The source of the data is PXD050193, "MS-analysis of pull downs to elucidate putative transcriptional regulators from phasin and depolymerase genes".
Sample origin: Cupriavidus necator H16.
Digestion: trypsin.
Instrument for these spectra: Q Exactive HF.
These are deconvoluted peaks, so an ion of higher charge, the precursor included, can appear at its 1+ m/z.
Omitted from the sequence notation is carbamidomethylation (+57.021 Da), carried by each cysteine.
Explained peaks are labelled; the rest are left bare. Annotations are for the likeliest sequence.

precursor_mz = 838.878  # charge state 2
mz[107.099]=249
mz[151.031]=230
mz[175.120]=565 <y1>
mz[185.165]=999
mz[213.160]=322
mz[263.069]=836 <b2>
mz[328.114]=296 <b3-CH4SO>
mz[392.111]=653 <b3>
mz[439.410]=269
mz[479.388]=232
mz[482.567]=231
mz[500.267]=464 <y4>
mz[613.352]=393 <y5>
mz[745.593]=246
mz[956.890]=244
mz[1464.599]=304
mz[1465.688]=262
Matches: {"M(ox)DEIEDLSDLPMPR": "90%"}
Elemental formula: C69H113N17O27S2 | Monoisotopic mass: 1675.7433 Da | Matched intensity: 47% | Backbone bonds with an ion: 5 of 13 | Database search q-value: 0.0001 | Organism: Cupriavidus necator | Order not shown by the fragments: M1-D2, I4-D9, P11-P13